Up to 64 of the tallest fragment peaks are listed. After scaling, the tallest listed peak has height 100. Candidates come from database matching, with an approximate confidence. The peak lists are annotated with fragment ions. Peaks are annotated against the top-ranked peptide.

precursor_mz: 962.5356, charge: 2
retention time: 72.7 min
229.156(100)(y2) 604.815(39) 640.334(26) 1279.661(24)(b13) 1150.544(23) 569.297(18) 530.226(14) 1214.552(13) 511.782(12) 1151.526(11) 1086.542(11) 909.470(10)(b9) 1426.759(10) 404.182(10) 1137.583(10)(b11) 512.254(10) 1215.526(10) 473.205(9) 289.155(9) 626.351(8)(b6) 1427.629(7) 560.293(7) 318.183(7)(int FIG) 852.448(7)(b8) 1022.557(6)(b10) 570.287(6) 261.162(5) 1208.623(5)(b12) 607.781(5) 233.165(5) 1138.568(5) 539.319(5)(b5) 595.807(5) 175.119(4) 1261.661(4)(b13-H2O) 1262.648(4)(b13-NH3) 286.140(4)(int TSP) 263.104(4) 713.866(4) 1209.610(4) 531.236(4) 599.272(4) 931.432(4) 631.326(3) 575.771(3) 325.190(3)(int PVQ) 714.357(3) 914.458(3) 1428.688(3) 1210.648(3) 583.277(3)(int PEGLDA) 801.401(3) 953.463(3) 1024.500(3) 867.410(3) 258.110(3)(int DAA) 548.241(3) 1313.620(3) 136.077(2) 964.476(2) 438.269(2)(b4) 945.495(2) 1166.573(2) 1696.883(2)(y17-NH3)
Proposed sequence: LPVQTSPEGLDAAFIGVPL
Conf.: 99%
Competing matches: none
Formula: C89H142N20O27 | Monoisotopic mass: 1923.0353 Da | Matched intensity: 38% | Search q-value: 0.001 | Source protein: Guanidino acid hydrolase, mitochondrial (AGMAT, Q9BSE5) | Species: Homo sapiens | Precursor neutral mass: 1923.057 Da | Order not shown by the fragments: L1-Q4, P7-E8, F14-V17, P18-L19

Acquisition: Species: Homo sapiens. Experimental condition: material: kidney biopsy, formalin-fixed paraffin-embedded; clinical group: focal segmental glomerulosclerosis (children). The digestion used trypsin. Fragmentation was carried out by HCD, with Q Exactive HF as the instrument.